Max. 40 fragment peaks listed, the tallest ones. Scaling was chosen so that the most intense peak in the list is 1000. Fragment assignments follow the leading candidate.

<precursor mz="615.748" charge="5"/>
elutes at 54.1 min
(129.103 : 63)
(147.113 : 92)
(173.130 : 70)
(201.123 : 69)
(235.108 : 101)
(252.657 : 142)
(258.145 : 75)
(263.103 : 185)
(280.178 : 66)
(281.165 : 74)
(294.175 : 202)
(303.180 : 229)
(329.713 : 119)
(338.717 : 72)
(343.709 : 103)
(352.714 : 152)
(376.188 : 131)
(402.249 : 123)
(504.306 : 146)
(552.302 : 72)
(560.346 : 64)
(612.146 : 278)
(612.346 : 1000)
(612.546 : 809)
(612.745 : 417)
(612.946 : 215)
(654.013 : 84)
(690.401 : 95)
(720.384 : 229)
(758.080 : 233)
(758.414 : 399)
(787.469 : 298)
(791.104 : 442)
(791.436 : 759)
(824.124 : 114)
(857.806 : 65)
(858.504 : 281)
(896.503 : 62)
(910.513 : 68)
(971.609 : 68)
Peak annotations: 612.346: parent-NH3^5 | 612.546: parent-NH3^5 iso1 | 791.436: y20+++ iso1 | 791.104: y20+++ | 612.745: parent-NH3^5 iso2 | 758.414: y19+++ iso1 | 612.146: parent-H2O^5 | 758.080: y19+++ | 303.180: b5++ | 720.384: y18+++ | 612.946: parent-NH3^5 iso3 | 294.175: b5-H2O++ | 352.714: b6++ | 504.306: b4 | 252.657: b4++ | 402.249: b7++ | 824.124: y21+++ | 343.709: b6-H2O++ | 147.113: y1 | 258.145: y2-H2O | 552.302: y4 | 173.130: internal TV-CO | 201.123: internal TV | 857.806: y22+++ | 129.103: y1-H2O
Best candidate: RPLHTVVLSLPERVEPDRLLSDYIEK [90%]
Formula: C138H228N38O41; Intensity explained: 79%; Observed mass: 3073.704 Da

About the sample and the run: organism=Homo sapiens. Protease for the digest: trypsin. These are HCD spectra.